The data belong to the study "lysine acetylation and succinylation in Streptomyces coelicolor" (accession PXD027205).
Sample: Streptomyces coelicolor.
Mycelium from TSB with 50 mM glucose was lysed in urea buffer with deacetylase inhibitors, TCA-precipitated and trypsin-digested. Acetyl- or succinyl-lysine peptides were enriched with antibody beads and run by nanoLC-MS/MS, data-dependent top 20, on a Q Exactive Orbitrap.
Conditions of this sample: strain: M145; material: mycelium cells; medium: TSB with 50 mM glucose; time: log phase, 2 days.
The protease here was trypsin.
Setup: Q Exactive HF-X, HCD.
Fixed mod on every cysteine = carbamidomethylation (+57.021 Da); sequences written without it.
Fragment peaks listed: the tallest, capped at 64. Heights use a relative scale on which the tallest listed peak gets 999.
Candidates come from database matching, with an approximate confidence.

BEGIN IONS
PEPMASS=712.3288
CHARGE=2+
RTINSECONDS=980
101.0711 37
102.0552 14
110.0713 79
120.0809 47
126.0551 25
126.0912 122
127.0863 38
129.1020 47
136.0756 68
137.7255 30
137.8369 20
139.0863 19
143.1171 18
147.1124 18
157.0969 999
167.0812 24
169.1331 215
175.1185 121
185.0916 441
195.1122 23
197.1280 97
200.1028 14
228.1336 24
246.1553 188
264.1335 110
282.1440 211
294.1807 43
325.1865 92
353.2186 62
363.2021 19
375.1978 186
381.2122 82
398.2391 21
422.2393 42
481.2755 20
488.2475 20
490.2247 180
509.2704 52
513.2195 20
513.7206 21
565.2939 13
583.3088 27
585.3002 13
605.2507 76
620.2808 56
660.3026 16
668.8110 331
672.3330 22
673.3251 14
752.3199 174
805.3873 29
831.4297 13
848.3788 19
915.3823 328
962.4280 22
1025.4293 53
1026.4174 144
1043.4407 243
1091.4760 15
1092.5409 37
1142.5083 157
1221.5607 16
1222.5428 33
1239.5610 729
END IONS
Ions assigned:
157.0969 a2
1239.5610 y10
185.0916 b2
668.8110 y11(2+)
915.3823 y7
1043.4407 y8
169.1331 internal-PV-28
282.1440 b3
246.1553 y2
375.1978 y3
490.2247 y4
752.3199 y6
1142.5083 y9
1026.4174 y8-17
175.1185 y1
264.1335 b3-18
197.1280 internal-PV
325.1865 internal-PVQ
381.2122 b4
605.2507 y5
136.0756 immonium Y
353.2186 a4
620.2808 y10(2+)
1025.4293 y8-18
509.2704 b5
120.0809 immonium F
294.1807 internal-PPV
422.2393 internal-PPVQ
101.0711 immonium Q
1222.5428 y10-17
228.1336 internal-VQ
167.0812 b2-18
195.1122 internal-PP
672.3330 b6
513.7206 y8-18(2+)+i
481.2755 a5
513.2195 y8-18(2+)
488.2475 internal-PVQY
363.2021 b4-18
1221.5607 y10-18
660.3026 y11-17(2+)
102.0552 immonium E
585.3002 internal-PPVQY
Match: SPPVQYFDDEAR
Match confidence: 99%
Backbone bonds with an ion: 11 of 11
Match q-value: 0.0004
Protein match: Myo-inositol-1-phosphate synthase GAPDH-like domain-containing protein (SCO3899, Q9X8T5)
Protein positions: 336-347
Protein's organism: Streptomyces coelicolor
Order not fixed by the main ion series: none